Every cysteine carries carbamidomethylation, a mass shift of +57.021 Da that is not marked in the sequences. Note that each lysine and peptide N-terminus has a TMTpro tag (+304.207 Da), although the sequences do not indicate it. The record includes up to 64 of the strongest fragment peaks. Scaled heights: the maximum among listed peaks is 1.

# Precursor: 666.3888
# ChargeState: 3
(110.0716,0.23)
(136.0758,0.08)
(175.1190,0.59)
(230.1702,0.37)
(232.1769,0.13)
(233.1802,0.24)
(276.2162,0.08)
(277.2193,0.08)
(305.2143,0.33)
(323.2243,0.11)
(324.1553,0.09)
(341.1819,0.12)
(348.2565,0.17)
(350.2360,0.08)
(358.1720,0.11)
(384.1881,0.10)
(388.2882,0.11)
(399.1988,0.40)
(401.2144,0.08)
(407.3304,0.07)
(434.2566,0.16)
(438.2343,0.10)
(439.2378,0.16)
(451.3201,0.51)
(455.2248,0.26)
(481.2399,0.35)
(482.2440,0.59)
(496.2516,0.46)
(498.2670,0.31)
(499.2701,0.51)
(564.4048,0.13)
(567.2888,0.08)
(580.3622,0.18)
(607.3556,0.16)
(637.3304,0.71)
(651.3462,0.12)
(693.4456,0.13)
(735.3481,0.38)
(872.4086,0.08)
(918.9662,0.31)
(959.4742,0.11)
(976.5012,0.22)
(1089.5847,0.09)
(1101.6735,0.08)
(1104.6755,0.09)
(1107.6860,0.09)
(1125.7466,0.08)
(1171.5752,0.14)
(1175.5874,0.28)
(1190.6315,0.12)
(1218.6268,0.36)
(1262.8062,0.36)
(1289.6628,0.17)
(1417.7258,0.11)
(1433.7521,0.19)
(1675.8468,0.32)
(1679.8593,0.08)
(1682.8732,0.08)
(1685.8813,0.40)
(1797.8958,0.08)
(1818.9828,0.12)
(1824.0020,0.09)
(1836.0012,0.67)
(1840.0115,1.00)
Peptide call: EGEDHKEIK, 99%
Chemical formula: C69[13C]21H148N16[15N]6O27; Error: +1.7 ppm; From protein: Dynactin subunit 4 (DCTN4, A0A9F2N717); Position in protein: 235-243; Taxon: Python bivittatus; Measured neutral mass: 1996.145 Da; Order taken from the database: G2-D4
Peaks accounted for: imm. H = 110.07; whole tag = 305.21; b1 = 434.26; y1 = 451.32; y2 = 564.40; y3 = 693.45; b4 = 735.35; b5 = 872.41; y4 = 1125.75; y5 = 1262.81; b7 = 1433.75

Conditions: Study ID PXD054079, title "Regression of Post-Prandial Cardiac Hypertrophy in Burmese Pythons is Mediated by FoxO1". The sample under study is from Python bivittatus. Experimental condition: material: heart ventricle tissue; mixed: pooled feeding timepoints (TMT multiplex). enzyme=trypsin. Measured on Q Exactive HF-X. Fragment peaks have been charge-reduced to 1+ wherever their charge could be determined.